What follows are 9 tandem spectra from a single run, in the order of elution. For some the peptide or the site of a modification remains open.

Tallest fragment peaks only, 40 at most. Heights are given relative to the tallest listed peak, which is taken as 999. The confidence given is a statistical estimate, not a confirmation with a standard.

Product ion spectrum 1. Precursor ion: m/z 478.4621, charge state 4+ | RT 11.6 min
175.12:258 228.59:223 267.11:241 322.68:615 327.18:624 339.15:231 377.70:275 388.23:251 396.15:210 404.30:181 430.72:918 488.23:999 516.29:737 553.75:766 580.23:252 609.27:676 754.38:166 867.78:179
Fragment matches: 175.12 (y1 +R) | 322.68 (y5^2) | 430.72 (y7^2 +TD) | 488.23 (y8^2 +D) | 553.75 (y9^2 +M) | 580.23 (b5) | 339.15 (b6^2 +P) | 609.27 (y10-NH3^2) | 267.11 (internal HE) | 396.15 (internal HEE)
Plausible peptides:
- SPHEEPQMDTDSERPR	0.90
PTMs: none
Mass error: -1.7 ppm
Explained intensity: 66%
Bond coverage: 7 of 15
Observed mass: 1909.819 Da

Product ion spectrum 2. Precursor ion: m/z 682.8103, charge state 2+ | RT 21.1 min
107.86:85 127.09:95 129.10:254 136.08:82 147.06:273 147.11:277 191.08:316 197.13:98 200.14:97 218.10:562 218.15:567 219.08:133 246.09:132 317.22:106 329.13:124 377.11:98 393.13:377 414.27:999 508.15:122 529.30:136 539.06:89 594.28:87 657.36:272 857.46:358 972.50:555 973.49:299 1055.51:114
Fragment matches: 147.11 (y1 +K) | 218.15 (y2 +A) | 317.22 (y3 +V) | 414.27 (y4 +P) | 529.30 (y5 +D) | 657.36 (y6 +Q) | 857.46 (y8 +SL) | 972.50 (y9 +D) | 246.09 (b2 +[+43.0058]-MA) | 393.13 (b3 +M[+15.9949]) | 508.15 (b4 +D) | 129.10 (y1-H2O) | 200.14 (y2-H2O) | 329.13 (b3-CH4SO) | 147.06 (a1) | 218.10 (a2) | 191.08 (internal AM[+15.9949]-CO) | 197.13 (internal PV) | 219.08 (internal AM[+15.9949])
Plausible peptides:
- [+43.0058]-MAM[+15.9949]DSLQDPVAK	0.85
- [+43.0058]-M[+15.9949]AMDSLQDPVAK	0.05
Too few site-determining ions to place the modification firmly.
PTMs: carbamylation on the N-terminus and oxidation on M3
Mass error: -3.8 ppm
Explained intensity: 86%
Bond coverage: 9 of 11
Observed mass: 1363.606 Da

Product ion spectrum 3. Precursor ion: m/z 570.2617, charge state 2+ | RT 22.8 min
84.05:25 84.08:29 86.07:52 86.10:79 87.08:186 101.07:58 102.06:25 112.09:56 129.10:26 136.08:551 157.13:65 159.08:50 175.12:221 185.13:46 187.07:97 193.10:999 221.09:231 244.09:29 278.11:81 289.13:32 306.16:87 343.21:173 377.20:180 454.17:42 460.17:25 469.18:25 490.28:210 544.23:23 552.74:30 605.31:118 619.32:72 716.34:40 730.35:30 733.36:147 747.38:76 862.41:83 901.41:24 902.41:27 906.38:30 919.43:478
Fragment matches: no ion series assigned
Plausible peptides: no confident match
Observed mass: 1138.509 Da

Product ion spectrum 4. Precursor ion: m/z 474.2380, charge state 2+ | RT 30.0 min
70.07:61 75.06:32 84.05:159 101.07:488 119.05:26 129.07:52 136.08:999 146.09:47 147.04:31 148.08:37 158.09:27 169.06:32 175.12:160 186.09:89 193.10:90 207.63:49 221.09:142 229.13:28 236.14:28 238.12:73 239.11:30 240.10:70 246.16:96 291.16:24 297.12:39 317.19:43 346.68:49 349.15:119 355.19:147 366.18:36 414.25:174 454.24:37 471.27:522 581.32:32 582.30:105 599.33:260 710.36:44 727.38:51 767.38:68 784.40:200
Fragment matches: 175.12 (y1 +R) | 246.16 (y2 +A) | 317.19 (y3 +A) | 414.25 (y4 +P) | 207.63 (y4^2) | 471.27 (y5 +G) | 236.14 (y5^2) | 599.33 (y6 +Q) | 727.38 (y7 +Q) | 784.40 (y8 +G) | 221.09 (b2 +YG) | 349.15 (b3 +Q) | 158.09 (y1-NH3) | 229.13 (y2-NH3) | 454.24 (y5-NH3) | 582.30 (y6-NH3) | 710.36 (y7-NH3) | 767.38 (y8-NH3) | 193.10 (a2) | 186.09 (internal GQ) | 70.07 (P immonium) | 84.05 (Q-NH3 immonium) | 101.07 (Q immonium) | 136.08 (Y immonium)
Plausible peptides:
- YGQQGPAAR	0.99
PTMs: none
Mass error: -0.7 ppm
Explained intensity: 84%
Bond coverage: 8 of 8
Observed mass: 946.461 Da

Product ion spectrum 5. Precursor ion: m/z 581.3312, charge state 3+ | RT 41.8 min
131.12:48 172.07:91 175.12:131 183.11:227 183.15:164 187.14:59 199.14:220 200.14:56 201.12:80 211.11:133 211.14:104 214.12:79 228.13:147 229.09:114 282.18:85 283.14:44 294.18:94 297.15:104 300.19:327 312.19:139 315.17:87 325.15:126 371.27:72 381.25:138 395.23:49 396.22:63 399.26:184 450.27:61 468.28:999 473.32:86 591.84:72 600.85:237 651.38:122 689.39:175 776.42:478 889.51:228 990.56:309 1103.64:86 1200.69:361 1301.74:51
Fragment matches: 175.12 (y1 +R) | 473.32 (y3 +LK[+57.0215]) | 689.39 (y5 +SE) | 776.42 (y6 +S) | 889.51 (y7 +L) | 990.56 (y8 +T) | 1103.64 (y9 +L) | 1200.69 (y10 +P) | 600.85 (y10^2) | 1301.74 (y11 +T) | 651.38 (y11^2) | 228.13 (b2 +LN) | 591.84 (y10-H2O^2) | 211.11 (b2-NH3) | 325.15 (b4-NH3) | 200.14 (a2) | 172.07 (internal NG) | 183.11 (internal VT-H2O) | 183.15 (internal PL-CO) | 201.12 (internal VT) | 211.14 (internal PL) | 214.12 (internal GGV) | 229.09 (internal NGG) | 294.18 (internal TPL-H2O) | 312.19 (internal TPL) | 315.17 (internal GGVT)
Plausible peptides:
- LNGGVTPLTLSSELK[+57.0215]R	0.50
- LNGGVTPLTLSSE[+57.0215]LKR	0.20
Too few site-determining ions to place the modification firmly.
Observed mass: 1740.972 Da

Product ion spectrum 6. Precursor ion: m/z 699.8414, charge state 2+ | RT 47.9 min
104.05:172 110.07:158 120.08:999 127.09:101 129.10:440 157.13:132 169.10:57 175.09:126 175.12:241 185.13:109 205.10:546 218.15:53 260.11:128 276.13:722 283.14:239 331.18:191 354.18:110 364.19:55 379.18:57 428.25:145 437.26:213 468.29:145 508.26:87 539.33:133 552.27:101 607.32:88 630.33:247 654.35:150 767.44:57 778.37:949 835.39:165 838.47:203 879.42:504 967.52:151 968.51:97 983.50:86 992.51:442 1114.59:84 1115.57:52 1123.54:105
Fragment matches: no ion series assigned
Plausible peptides: not identified
Observed mass: 1397.668 Da

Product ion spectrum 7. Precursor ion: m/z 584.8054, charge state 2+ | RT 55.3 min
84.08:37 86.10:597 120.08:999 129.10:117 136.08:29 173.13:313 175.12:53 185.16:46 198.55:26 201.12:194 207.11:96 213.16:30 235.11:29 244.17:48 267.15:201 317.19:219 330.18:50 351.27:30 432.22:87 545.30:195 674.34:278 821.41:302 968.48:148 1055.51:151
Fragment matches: 175.12 (y1 +R) | 317.19 (y3 +AA) | 432.22 (y4 +D) | 545.30 (y5 +L) | 674.34 (y6 +E) | 821.41 (y7 +F) | 968.48 (y8 +F) | 1055.51 (y9 +S) | 201.12 (b2 +LS) | 330.18 (b3-H2O) | 173.13 (a2) | 207.11 (internal SF-CO) | 235.11 (internal SF) | 86.10 (L/I immonium) | 120.08 (F immonium)
Plausible peptides:
- LSFFELDAAR	0.99
PTMs: none
Mass error: +3.3 ppm
Explained intensity: 87%
Bond coverage: 8 of 9
Observed mass: 1167.596 Da

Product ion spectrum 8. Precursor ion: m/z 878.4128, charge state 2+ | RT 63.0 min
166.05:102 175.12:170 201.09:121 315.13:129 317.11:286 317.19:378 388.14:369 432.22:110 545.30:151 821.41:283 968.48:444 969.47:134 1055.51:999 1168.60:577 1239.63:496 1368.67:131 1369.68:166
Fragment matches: 175.12 (y1 +R) | 317.19 (y3 +AA) | 432.22 (y4 +D) | 545.30 (y5 +L) | 821.41 (y7 +FE) | 968.48 (y8 +F) | 1055.51 (y9 +S) | 1168.60 (y10 +L) | 1239.63 (y11 +A) | 1368.67 (y12 +E) | 317.11 (b3 +DSN) | 388.14 (b4 +A) | 201.09 (internal AE) | 315.13 (internal NAE) | 1369.68 (y12 13C)
Plausible peptides:
- DSNAEALSFFELDAAR	0.99
PTMs: none
Mass error: -0.1 ppm
Explained intensity: 95%
Bond coverage: 11 of 15
Observed mass: 1754.811 Da

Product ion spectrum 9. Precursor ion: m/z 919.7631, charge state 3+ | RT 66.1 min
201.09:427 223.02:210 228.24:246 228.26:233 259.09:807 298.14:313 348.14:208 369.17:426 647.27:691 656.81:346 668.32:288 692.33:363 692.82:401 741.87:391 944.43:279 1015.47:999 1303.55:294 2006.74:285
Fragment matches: 348.14 (y3 +AEE) | 647.27 (y6 +PAM) | 944.43 (b8) | 1015.47 (b9 +A) | 656.81 (b12^2 +PAE) | 692.33 (b13^2 +A) | 741.87 (b14^2 +V) | 259.09 (y2-H2O) | 201.09 (internal AE) | 298.14 (internal EAP) | 692.82 (b13^2 13C)
Plausible peptides:
- ERAEETVEAPAEAVAEIVDTPAMAEE	0.90
PTMs: none
Mass error: -0.9 ppm
Explained intensity: 72%
Bond coverage: 7 of 25
Observed mass: 2756.267 Da

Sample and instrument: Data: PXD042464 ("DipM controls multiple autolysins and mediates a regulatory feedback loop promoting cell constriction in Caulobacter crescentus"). Sample from Caulobacter vibrioides. Recorded for this sample: strain: NA1000 derivative; material: cells; extract: anti-FLAG co-immunoprecipitation after formaldehyde crosslinking. For digestion, trypsin was used. The peptide ions were fragmented by HCD; the mass spectrometer was Q Exactive Plus.